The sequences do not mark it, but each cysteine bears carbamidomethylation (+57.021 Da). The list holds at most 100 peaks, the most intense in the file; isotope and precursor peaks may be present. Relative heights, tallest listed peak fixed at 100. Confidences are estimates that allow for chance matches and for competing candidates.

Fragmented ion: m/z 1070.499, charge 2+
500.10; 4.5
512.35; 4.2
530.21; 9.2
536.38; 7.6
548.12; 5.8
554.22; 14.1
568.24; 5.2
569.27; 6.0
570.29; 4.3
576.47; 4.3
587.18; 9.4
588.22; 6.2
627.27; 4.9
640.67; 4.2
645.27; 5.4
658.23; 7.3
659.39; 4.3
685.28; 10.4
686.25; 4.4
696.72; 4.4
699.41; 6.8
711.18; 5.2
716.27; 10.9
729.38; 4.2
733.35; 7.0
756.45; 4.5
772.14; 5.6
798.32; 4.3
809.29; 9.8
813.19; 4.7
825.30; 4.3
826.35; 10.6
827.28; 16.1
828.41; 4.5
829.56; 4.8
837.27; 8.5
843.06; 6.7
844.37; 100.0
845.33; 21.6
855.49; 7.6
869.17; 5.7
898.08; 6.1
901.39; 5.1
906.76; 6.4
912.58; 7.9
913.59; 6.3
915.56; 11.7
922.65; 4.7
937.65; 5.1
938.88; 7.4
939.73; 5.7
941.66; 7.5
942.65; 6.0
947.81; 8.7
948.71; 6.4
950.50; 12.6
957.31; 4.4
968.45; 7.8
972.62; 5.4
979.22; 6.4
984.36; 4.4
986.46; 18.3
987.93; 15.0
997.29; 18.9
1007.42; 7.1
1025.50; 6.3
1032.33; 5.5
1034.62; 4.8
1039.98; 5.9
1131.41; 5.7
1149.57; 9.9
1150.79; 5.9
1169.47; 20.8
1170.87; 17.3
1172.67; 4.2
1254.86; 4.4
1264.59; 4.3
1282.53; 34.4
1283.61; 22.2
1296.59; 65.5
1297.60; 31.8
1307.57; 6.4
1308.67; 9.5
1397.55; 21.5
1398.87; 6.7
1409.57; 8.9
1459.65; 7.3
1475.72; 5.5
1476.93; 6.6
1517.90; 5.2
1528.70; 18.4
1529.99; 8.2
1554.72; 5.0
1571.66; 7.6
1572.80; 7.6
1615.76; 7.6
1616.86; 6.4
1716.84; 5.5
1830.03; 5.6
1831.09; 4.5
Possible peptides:
  WASGKDAQPDLLDMSTLYE, almost certain
PTMs: none
Formula: C94H142N22O33S
Monoisotopic mass: 2138.9830 Da
Cleavages seen: 11 of 18
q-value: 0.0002
Species: Schizosaccharomyces pombe
Residues whose order the peaks leave open: W1-K5, P9-L11, Y18-E19
Marked peaks: 512.35 -> b5-H2O, 530.21 -> b5, 627.27 -> b6-H2O, 645.27 -> b6, 716.27 -> b7, 826.35 -> b8-H2O, 827.28 -> b8-NH3, 828.41 -> b8-NH3 iso1, 844.37 -> b8, 845.33 -> b8 iso1, 915.56 -> b17++, 1169.47 -> b11, 1264.59 -> b12-H2O, 1282.53 -> b12, 1283.61 -> b12 iso1, 1296.59 -> y11, 1297.60 -> y11 iso1, 1397.55 -> b13, 1528.70 -> b14, 1615.76 -> b15, 1616.86 -> b15 iso1, 1716.84 -> b16

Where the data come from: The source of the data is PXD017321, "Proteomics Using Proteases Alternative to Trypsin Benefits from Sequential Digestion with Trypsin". Source organism: Schizosaccharomyces pombe OY26. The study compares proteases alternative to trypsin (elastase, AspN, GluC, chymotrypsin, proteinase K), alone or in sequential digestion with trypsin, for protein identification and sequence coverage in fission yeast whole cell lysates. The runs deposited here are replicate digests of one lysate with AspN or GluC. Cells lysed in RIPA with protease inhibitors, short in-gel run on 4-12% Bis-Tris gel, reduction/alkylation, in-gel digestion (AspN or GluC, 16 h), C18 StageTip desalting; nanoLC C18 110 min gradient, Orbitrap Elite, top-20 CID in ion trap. Conditions of this sample: strain: oy26; material: whole cell lysate; extract: in-gel digest with GluC. Proteins were proteolysed with Glu-C. Tandem mass spectra were obtained on LTQ Orbitrap Elite by means of CID fragmentation. The fragment scans are low resolution (about ±0.5 m/z).